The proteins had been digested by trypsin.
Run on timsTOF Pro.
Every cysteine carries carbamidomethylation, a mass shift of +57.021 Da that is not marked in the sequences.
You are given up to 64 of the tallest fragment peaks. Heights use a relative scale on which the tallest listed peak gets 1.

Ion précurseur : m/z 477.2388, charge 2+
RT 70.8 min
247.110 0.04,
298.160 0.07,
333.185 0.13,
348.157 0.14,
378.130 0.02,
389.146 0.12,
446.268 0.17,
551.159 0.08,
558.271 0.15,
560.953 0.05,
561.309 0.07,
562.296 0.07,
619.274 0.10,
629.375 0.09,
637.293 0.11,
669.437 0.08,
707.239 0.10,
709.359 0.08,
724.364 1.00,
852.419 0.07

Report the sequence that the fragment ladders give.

For precursor m/z 477.2388 and charge 2+: neutral mass 952.463 Da.

Start at 19.018 (water plus a proton) and follow the y series from the C-terminus:
y? 333.185: +314.167 = maybe K + W; order not shown
y? 446.268: +113.083 = L/I
y? 561.309: +115.041 = D
y? 724.364: +163.055 = Y
y? 852.419: +128.055 = Q
How far from the last y ion to MH+? 101.05 = T

Reading, N- to C-terminus: TQYDL[314.167 Da] (unresolved stretches are given as masses). Leu and Ile weigh the same, so both are written L.

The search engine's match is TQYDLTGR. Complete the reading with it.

Gap 314.167 -> TGR (314.170)
Calculated mass 952.461 Da; observed 952.463 Da.

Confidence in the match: 99%
Fragment matches: 333.185 = y3; 446.268 = y4; 561.309 = y5; 724.364 = y6; 852.419 = y7